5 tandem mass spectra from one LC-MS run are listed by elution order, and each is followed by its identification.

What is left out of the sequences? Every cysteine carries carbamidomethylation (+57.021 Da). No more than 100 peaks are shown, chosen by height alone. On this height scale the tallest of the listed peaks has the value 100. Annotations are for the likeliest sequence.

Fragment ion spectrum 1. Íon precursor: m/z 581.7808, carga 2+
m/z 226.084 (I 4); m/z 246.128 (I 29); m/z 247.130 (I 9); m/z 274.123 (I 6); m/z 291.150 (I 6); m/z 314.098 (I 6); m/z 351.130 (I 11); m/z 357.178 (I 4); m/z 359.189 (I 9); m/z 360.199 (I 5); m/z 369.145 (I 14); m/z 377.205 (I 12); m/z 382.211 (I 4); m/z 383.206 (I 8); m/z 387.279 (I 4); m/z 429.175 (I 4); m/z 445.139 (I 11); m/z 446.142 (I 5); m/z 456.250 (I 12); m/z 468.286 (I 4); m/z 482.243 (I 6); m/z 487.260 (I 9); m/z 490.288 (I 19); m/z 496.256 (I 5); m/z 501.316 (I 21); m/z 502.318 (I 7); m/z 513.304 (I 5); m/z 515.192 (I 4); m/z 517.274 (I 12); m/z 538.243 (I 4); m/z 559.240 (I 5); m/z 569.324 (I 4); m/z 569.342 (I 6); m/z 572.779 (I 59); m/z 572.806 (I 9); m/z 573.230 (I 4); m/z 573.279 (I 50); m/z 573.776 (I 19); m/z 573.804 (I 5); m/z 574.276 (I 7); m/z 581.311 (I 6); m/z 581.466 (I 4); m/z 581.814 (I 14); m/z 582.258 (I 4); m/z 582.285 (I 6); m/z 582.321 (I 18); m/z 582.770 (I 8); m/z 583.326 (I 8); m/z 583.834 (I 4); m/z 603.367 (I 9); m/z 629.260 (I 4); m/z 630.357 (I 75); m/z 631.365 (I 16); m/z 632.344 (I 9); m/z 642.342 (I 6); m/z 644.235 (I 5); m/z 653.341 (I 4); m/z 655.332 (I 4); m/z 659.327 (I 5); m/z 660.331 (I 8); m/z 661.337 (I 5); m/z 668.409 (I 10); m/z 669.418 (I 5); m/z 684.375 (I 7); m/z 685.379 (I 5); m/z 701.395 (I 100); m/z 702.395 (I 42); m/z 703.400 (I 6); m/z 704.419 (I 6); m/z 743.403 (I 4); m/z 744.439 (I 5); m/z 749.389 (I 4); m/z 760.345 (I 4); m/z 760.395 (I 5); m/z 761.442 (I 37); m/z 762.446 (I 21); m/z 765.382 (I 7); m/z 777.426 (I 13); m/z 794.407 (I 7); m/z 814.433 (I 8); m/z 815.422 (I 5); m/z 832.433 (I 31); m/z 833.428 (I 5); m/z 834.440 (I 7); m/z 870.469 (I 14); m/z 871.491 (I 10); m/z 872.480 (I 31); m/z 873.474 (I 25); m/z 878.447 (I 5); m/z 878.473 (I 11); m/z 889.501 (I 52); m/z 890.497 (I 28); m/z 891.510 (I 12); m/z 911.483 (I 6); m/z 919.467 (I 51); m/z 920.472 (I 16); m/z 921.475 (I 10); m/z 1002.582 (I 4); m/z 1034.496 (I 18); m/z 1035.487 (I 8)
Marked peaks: 501.32 (y4); 630.36 (y5); 701.40 (y6); 832.43 (y7); 919.47 (y8); 1034.50 (y9); 684.38 (y6-17); 814.43 (y7-18); 226.08 (b2-18); 314.10 (b3-17); 445.14 (b4-17); 515.19 (b5-18); 644.24 (b6-18); 572.78 (prec-18^2); 357.18 (internal-ENL); 446.14 (b4-17 13C); 502.32 (y4 13C); 573.28 (prec-18^2 13C); 573.78 (prec-18^2 13C2); 574.28 (prec-18^2 13C3); 631.37 (y5 13C); 685.38 (y6-17 13C); 702.40 (y6 13C); 703.40 (y6 13C2); 920.47 (y8 13C); 921.48 (y8 13C2)
Interpretation: QDSMAENLVR 99%
Modified residues: none
Theoretical neutral mass: 1161.5448 Da
Residues whose order the peaks leave open: N7-R10

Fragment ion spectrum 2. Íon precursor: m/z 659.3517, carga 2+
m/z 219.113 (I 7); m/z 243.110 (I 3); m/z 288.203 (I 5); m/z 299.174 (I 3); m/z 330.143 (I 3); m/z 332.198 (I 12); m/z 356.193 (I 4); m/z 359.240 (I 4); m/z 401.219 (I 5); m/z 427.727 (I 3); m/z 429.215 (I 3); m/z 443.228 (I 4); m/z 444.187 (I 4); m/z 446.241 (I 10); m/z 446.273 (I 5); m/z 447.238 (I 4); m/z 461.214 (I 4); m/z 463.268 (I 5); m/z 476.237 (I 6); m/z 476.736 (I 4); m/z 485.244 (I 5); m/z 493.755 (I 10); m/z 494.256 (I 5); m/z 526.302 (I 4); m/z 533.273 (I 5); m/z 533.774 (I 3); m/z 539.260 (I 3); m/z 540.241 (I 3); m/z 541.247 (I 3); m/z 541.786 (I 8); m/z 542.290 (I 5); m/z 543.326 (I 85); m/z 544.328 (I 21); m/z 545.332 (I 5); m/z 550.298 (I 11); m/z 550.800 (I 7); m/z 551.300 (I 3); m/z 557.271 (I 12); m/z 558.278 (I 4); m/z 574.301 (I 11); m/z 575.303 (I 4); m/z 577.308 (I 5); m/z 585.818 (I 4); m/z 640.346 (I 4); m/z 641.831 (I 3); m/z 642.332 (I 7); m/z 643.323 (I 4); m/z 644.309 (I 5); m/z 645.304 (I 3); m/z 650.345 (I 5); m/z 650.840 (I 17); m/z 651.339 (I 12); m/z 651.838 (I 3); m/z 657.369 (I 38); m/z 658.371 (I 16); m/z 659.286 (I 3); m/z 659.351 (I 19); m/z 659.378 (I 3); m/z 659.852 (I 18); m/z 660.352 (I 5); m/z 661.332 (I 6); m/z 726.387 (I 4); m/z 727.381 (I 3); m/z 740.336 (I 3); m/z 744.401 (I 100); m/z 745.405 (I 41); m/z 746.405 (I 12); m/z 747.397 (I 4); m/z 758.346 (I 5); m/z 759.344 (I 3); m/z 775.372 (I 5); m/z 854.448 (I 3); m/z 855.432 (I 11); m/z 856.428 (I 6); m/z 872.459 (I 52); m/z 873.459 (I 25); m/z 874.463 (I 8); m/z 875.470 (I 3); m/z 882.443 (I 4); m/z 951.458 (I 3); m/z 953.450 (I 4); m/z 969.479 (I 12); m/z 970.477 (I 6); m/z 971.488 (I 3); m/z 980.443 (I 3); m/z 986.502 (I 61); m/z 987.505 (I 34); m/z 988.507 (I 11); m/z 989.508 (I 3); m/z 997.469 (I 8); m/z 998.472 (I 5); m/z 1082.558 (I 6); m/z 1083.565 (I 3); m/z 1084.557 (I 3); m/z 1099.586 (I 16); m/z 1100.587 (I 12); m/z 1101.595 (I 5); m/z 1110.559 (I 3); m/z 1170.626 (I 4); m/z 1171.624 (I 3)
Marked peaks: 288.20 (y2); 359.24 (y3); 446.27 (y4); 543.33 (y5); 657.37 (y6); 744.40 (y7); 872.46 (y8); 986.50 (y9); 493.76 (y9^2); 1099.59 (y10); 550.30 (y10^2); 1170.63 (y11); 585.82 (y11^2); 219.11 (b2); 332.20 (b3); 446.24 (b4); 574.30 (b5); 661.33 (b6); 775.37 (b7); 526.30 (y5-17); 640.35 (y6-17); 726.39 (y7-18); 727.38 (y7-17); 854.45 (y8-18); 855.43 (y8-17); 427.73 (y8-18^2); 969.48 (y9-17); 485.24 (y9-17^2); 1082.56 (y10-17); 541.79 (y10-17^2); 577.31 (y11-17^2); 429.22 (b4-17); 557.27 (b5-17); 643.32 (b6-18); 644.31 (b6-17); 758.35 (b7-17); 650.35 (prec-18^2); 650.84 (prec-17^2); 659.35 (prec^2); 243.11 (internal-NQ); 299.17 (internal-ALN); 330.14 (internal-NQS); 356.19 (internal-LNQ); 443.23 (internal-LNQS); 444.19 (internal-NQSN); 494.26 (y9^2 13C); 542.29 (y10-17^2 13C); 544.33 (y5 13C); 545.33 (y5 13C2); 550.80 (y10^2 13C); 551.30 (y10^2 13C2); 558.28 (b5-17 13C); 575.30 (b5 13C); 651.34 (prec-17^2 13C); 651.84 (prec-17^2 13C2); 658.37 (y6 13C); 659.38 (y6 13C2); 659.85 (prec^2 13C); 660.35 (prec^2 13C2); 745.41 (y7 13C); 746.41 (y7 13C2); 759.34 (b7-17 13C); 856.43 (y8-17 13C); 873.46 (y8 13C); 874.46 (y8 13C2); 875.47 (y8 13C3); 970.48 (y9-17 13C); 971.49 (y9-17 13C2); 987.51 (y9 13C); 988.51 (y9 13C2); 989.51 (y9 13C3); 1083.57 (y10-17 13C); 1100.59 (y10 13C); 1101.60 (y10 13C2); 1171.62 (y11 13C)
Interpretation: FALNQSNPSALR 99%
Modified residues: none
Theoretical neutral mass: 1316.6837 Da
Residues whose order the peaks leave open: L11-R12

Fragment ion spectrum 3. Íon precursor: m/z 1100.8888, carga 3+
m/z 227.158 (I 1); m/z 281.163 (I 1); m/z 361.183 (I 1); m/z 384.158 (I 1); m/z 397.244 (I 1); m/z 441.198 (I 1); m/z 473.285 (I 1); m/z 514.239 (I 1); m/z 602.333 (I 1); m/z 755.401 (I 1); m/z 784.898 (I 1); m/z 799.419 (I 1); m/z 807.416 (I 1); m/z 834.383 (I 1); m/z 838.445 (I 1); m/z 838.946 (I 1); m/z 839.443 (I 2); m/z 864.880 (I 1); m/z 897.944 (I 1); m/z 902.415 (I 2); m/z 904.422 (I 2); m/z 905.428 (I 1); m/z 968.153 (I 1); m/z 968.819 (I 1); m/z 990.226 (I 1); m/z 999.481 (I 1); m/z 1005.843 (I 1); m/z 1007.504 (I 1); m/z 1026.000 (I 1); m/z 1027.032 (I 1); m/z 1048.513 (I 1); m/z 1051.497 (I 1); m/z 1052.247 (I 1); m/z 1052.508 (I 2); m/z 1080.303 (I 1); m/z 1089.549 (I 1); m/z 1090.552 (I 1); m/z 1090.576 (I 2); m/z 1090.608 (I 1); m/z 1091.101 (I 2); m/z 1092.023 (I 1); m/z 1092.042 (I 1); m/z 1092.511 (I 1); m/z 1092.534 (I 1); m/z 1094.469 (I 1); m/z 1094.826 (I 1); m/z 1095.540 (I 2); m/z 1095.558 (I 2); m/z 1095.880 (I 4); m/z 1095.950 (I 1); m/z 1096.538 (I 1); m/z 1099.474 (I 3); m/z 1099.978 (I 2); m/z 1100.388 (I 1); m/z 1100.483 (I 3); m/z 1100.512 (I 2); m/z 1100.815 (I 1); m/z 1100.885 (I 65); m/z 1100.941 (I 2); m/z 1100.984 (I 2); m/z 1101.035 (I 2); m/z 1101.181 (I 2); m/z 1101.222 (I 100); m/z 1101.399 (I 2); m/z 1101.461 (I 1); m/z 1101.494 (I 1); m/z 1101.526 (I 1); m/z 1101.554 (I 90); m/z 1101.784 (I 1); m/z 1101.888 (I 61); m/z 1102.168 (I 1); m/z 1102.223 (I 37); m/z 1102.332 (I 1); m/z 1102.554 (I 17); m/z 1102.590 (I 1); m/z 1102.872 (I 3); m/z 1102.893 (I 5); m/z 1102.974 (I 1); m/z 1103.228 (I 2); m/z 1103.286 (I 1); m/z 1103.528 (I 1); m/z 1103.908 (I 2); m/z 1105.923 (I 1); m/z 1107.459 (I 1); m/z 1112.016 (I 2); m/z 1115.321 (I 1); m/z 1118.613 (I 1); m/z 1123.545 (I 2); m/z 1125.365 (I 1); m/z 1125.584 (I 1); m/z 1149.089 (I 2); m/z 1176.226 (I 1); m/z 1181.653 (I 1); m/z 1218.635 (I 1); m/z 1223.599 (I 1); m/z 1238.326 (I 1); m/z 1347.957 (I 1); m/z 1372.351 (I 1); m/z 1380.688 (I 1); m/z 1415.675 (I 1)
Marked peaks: 473.29 (y4); 904.42 (y8); 1051.50 (y9); 1048.51 (y20^2); 1092.02 (y21^2); 1005.84 (y29^3); 1118.61 (b11); 838.45 (b17^2); 1125.58 (b23^2); 1100.89 (prec^3); 838.95 (b17^2 13C); 839.44 (b17^2 13C2); 905.43 (y8 13C); 1092.53 (y21^2 13C)
Interpretation: GLDIAQNGVHISSSKPAGEAFVAFANMDNALR 90%
Modified residues: none
Theoretical neutral mass: 3299.6357 Da
Residues whose order the peaks leave open: G1-D3, I4-I11, S13-A17, G18-A23, A25-D28, N29-R32

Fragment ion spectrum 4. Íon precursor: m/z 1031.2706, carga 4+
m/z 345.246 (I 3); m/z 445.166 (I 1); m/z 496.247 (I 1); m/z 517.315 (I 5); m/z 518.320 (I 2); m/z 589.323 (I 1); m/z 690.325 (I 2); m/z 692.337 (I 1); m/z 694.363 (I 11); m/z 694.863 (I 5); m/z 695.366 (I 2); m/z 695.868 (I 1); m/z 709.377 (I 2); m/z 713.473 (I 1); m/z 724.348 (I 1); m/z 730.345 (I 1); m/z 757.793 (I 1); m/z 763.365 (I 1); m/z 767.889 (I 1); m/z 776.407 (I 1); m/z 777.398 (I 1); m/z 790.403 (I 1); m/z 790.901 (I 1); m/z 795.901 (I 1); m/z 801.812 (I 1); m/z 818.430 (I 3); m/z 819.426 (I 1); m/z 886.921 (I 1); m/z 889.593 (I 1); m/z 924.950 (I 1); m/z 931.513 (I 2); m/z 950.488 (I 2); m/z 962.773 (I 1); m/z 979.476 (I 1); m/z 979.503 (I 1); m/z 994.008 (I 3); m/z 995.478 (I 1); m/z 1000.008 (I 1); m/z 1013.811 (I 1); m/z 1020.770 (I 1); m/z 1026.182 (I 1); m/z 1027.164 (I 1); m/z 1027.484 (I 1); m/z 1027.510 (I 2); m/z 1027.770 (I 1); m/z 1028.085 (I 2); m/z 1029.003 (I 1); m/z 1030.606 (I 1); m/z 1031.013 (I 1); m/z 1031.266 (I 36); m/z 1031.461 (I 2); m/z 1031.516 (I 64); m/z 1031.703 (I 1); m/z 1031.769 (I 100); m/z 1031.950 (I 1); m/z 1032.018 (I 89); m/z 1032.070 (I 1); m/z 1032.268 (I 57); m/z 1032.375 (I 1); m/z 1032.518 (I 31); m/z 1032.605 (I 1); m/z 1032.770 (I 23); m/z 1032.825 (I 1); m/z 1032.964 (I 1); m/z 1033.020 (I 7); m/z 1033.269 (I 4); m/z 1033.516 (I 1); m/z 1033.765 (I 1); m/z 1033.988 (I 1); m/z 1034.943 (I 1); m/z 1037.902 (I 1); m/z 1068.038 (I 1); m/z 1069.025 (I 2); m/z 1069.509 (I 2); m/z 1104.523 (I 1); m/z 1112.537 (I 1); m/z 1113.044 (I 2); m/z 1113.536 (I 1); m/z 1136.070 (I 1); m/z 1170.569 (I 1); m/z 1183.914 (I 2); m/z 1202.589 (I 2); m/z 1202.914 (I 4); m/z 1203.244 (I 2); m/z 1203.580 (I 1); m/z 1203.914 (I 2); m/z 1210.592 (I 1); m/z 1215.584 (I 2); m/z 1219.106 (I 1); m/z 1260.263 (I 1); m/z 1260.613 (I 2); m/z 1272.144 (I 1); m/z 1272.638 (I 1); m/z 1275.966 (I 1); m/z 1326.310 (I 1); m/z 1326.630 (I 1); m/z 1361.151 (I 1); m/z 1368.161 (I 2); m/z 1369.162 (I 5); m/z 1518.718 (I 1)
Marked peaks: 345.25 (y3); 690.33 (y6); 818.43 (y7); 931.51 (y8); 694.36 (y12^2); 1215.58 (y21^2); 1272.14 (y22^2); 1202.59 (y31^3); 517.32 (b5); 790.40 (b14^2); 995.48 (b17^2); 1069.03 (b18^2); 1112.54 (b19^2); 1368.16 (b24^2); 1031.27 (prec^4); 445.17 (internal-CHF); 518.32 (b5 13C); 694.86 (y12^2 13C); 695.37 (y12^2 13C2); 695.87 (y12^2 13C3); 790.90 (b14^2 13C); 819.43 (y7 13C); 1031.52 (prec^4 13C); 1031.77 (prec^4 13C2); 1032.02 (prec^4 13C3); 1113.04 (b19^2 13C); 1113.54 (b19^2 13C2); 1202.91 (y31^3 13C); 1203.24 (y31^3 13C2); 1203.58 (y31^3 13C3); 1272.64 (y22^2 13C)
Interpretation: KGIAFPTCLSINNYICHFSPLVSDPDMILKDDDVVK 90%
Modified residues: only the fixed ones
Theoretical neutral mass: 4121.0312 Da
Residues whose order the peaks leave open: K1-F5, P6-Y14, C16-H17, P20-D24, P25-I28, V34-K36

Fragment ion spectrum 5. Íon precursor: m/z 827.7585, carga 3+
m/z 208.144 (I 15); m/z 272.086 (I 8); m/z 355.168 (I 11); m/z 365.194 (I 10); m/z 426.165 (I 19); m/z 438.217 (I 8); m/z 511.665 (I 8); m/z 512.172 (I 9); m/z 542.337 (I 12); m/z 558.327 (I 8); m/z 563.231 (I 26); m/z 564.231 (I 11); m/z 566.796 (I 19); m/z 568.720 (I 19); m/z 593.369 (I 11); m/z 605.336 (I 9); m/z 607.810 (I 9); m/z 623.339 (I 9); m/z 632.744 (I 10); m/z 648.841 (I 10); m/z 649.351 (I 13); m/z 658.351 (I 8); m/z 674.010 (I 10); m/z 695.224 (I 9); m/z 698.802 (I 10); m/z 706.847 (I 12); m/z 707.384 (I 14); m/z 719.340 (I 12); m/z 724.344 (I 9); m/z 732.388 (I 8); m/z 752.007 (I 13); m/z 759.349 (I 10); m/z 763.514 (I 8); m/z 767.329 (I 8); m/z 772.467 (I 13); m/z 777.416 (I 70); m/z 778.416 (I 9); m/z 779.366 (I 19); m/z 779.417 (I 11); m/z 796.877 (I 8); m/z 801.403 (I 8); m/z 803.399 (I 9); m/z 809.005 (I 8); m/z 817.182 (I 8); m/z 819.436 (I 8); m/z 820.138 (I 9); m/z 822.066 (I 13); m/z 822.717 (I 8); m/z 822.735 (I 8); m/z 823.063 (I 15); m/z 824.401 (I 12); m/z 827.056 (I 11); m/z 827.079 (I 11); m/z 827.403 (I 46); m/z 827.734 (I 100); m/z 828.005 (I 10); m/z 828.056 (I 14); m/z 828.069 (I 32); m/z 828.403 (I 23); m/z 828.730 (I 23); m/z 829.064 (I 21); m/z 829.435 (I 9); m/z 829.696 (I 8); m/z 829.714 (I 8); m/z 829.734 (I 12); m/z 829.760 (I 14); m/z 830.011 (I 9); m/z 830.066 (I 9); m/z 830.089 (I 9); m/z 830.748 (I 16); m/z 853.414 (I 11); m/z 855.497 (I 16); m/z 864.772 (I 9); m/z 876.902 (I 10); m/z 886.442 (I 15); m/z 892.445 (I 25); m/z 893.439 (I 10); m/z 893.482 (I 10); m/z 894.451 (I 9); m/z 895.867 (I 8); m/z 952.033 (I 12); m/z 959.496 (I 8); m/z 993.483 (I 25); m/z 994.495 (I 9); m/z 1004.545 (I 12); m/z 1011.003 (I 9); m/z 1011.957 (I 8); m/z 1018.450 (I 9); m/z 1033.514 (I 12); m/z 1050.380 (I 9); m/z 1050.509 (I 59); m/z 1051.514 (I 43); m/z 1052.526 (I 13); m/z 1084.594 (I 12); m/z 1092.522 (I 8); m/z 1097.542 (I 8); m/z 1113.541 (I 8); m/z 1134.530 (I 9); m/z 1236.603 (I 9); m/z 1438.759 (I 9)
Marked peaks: 777.42 (y7); 892.45 (y8); 993.48 (y9); 1050.51 (y10); 1236.60 (y12); 563.23 (b6); 886.44 (b9); 1033.51 (b10); 438.22 (y8-17^2); 272.09 (b3-18); 564.23 (b6 13C); 778.42 (y7 13C); 994.50 (y9 13C); 1051.51 (y10 13C); 1052.53 (y10 13C2)
Interpretation: DSSATTPLIFVLSVGTDPAADLYK 90%
Modified residues: none
Theoretical neutral mass: 2480.2686 Da
Residues whose order the peaks leave open: D1-T6, P7-I9, V11-L12, S13-V14, P18-K24

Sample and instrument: Organism of origin: Adineta vaga. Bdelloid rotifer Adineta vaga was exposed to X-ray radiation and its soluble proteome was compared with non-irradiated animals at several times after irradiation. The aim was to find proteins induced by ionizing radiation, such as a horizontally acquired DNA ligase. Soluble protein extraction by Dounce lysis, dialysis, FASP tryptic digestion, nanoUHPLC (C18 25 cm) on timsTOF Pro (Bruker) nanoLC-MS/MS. Sample conditions: material: whole animal soluble protein extract. Peptides were produced with trypsin as the protease. Instrument of acquisition: timsTOF Pro.